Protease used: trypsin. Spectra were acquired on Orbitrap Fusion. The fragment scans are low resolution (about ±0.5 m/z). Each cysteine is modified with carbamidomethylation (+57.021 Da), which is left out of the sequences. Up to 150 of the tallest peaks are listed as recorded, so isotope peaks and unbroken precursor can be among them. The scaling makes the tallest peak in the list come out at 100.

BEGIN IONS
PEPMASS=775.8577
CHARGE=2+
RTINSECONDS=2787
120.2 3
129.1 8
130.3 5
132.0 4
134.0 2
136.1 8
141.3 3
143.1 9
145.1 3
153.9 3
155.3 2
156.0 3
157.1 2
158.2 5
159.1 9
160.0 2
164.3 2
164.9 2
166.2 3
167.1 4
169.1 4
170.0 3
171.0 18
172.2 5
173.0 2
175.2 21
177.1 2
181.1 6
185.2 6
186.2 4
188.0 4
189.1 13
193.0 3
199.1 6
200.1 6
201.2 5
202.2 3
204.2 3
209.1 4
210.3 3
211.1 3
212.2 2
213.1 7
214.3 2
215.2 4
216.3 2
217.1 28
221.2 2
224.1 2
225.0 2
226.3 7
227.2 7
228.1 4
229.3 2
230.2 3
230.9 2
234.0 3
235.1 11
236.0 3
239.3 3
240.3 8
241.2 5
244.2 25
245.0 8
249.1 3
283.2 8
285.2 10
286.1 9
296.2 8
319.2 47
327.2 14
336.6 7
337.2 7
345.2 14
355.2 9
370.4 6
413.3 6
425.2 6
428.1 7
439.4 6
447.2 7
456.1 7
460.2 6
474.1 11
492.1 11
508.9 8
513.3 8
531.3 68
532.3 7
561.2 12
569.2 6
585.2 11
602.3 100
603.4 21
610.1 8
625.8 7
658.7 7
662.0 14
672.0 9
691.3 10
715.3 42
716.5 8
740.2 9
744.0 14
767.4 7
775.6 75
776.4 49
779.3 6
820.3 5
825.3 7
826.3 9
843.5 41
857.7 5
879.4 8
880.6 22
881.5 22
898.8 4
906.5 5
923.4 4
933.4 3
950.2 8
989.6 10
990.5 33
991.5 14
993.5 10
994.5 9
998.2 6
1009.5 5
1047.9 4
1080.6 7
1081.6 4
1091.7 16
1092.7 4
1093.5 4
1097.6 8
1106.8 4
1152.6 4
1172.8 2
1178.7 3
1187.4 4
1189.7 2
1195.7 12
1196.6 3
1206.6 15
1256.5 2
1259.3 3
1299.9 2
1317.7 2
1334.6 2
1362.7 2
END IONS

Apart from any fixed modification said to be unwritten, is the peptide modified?
Negative.

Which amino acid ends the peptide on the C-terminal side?
Arginine, written R.

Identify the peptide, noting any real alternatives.
SEQDTFQIAPDGSR
Match confidence: firm, 99%

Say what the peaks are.
120.2 [Imm-F]; 158.2 [y1-NH3]; 175.2 [y1]; 189.1 [a2]; 199.1 [b2-H2O]; 217.1 [b2]; 244.2 [y2-H2O]; 319.2 [y3]; 327.2 [b3-H2O]; 345.2 [b3]; 460.2 [b4]; 513.3 [y5-H2O]; 531.3 [y5]; 532.3 [y5 isotope]; 561.2 [b5]; 602.3 [y6]; 603.4 [y6 isotope]; 691.3 [b6-NH3]; 715.3 [y7]; 716.5 [y7 isotope]; 826.3 [y8-NH3]; 843.5 [y8]; 990.5 [y9]; 991.5 [y9 isotope]; 1091.7 [y10]; 1092.7 [y10 isotope]; 1206.6 [y11]; 1317.7 [y12-NH3]; 1334.6 [y12]

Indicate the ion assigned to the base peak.
The ion at m/z 602.3 is y6, corresponding to the last 6 residues (APDGSR), charge 1+.